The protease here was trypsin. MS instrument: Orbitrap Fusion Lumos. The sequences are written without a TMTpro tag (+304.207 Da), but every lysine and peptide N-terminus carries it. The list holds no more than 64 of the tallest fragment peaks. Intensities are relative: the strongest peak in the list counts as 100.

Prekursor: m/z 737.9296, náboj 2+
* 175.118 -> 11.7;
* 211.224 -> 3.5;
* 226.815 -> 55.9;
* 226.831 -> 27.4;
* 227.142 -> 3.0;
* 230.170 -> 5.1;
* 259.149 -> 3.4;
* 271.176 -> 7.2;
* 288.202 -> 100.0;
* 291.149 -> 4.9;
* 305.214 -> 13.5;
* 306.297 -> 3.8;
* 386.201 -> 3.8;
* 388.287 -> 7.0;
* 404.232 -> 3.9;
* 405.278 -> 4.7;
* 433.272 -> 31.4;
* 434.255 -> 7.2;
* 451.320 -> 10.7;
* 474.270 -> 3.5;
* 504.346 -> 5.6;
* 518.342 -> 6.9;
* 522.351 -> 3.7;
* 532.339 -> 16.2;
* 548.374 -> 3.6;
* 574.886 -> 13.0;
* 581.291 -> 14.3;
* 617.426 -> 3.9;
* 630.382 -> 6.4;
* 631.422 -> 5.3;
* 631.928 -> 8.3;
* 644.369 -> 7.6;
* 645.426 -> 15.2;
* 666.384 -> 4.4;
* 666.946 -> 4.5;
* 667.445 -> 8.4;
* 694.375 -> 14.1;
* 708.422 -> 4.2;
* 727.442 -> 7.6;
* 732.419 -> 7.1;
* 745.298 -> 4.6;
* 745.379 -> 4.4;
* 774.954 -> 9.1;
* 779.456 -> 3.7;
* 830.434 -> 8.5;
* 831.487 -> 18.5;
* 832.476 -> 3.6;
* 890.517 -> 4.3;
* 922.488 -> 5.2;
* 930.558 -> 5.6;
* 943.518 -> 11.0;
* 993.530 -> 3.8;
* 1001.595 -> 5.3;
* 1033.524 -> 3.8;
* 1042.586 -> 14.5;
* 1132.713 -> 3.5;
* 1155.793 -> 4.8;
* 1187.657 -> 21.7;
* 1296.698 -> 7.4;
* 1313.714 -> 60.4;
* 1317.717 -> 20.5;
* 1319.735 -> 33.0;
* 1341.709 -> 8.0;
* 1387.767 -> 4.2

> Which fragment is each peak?
175.12,y1 +R
288.20,y2 +L
474.27,y4 +AD
644.37,y6 +VA
830.43,y8 +GQ(+0.98)
943.52,y9 +I
1042.59,y10 +V
433.27,b1 +Q
532.34,b2 +V
645.43,b3 +I
831.49,b5 +GQ(+0.98)
930.56,b6 +V
1001.60,b7 +A
1187.66,b9 +AD
271.18,y2-NH3
386.20,y3-NH3
405.28,a1
504.35,a2
617.43,a3
305.21,intact tag

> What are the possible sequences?
QVIGQ(+0.98)VAADLR, probability 98%

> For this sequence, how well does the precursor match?
Calculation gives m/z 737.9311, hence an error of -2.0 ppm.

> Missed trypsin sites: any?
None.